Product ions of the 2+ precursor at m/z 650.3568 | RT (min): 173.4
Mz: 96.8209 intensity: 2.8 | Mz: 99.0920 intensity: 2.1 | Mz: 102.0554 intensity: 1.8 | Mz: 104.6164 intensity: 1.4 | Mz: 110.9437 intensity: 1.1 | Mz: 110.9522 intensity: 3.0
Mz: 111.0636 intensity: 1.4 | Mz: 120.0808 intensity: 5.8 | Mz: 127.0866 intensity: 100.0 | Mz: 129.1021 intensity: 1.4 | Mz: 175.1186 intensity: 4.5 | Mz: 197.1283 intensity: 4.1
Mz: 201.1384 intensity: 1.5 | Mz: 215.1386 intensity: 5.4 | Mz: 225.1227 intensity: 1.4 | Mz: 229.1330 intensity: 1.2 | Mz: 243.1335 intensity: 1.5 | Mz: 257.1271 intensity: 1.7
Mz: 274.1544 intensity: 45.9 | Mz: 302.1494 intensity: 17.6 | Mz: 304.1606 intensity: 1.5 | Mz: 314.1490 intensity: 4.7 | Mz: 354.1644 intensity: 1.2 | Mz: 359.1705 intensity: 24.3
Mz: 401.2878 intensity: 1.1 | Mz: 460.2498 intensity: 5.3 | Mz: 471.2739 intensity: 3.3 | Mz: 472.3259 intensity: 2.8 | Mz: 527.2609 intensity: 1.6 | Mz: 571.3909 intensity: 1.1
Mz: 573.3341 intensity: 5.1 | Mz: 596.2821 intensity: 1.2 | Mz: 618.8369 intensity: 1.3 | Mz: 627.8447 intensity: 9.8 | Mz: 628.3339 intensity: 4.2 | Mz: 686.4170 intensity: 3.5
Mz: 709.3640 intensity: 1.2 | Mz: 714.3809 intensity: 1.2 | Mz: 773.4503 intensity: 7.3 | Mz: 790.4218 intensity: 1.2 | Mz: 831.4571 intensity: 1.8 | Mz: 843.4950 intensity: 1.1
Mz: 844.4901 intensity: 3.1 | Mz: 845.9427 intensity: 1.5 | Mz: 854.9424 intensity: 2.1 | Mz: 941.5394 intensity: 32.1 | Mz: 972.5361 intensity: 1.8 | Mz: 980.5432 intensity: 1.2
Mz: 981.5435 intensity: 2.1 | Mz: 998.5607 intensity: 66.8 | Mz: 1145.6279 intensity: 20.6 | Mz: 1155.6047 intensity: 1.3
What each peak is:
102.06  imm. E
120.08  imm. F
127.09  a1
175.12  y1
274.15  a2
302.15  b2
304.16  y2
359.17  b3
460.25  y4
471.27  y9(2+)
527.26  b5
573.33  y5
596.28  b6-18
686.42  y6
709.36  b7-18
773.45  y7
844.49  y8
941.54  y9
980.54  y10-18
981.54  y10-17
998.56  y10
1145.63  y11
Proposed peptides:
* (+57.02)-PFGPASLLGVER | 80%

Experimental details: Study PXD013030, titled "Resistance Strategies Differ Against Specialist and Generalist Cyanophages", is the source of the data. Sample details: organism: Synechococcus; treatment: cyanophage infection. Proteolytic enzyme: trypsin. How were the spectra acquired? On Q Exactive, using HCD.